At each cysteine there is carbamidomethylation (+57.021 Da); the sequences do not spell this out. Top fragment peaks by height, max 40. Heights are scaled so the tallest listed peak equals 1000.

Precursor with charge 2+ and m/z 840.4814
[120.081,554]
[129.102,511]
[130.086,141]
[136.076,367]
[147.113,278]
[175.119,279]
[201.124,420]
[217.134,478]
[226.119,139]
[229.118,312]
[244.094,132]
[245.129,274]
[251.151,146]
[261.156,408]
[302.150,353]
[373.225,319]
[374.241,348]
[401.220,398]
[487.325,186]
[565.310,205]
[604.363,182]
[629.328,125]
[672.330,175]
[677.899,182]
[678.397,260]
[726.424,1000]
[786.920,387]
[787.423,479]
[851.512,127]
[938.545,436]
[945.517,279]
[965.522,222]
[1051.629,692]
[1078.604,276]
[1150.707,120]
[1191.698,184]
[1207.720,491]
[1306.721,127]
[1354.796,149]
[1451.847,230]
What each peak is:
147.11: y1 +K
261.16: y2 +N
374.24: y3 +L
487.33: y4 +I
851.51: y7 +NHL
938.55: y8 +S
1051.63: y9 +I
1150.71: y10 +V
1207.72: y11 +G
604.36: y11²⁺
1354.80: y12 +F
677.90: y12²⁺
1451.85: y13 +P
726.42: y13²⁺
229.12: b2 +VE
629.33: b6
1306.72: b12
129.10: y1-H2O
130.09: y1-NH3
201.12: a2
217.13: int PF-CO
245.13: int PF
251.15: int HL
302.15: int PFG
401.22: int PFGV
120.08: immonium F
678.40: y12²⁺ isotope
Matches:
#1 VEPFGVISNHLILNK: near certain
Modifications: none
Theoretical neutral mass: 1678.9406 Da
Precursor mass error: +4.5 ppm
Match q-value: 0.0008
Observed mass: 1678.948 Da
Cleavage: one end was not made by the enzyme

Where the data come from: The material is from Homo sapiens. Enzymatic digestion was performed using trypsin. MS/MS on Q Exactive HF, fragmentation by HCD.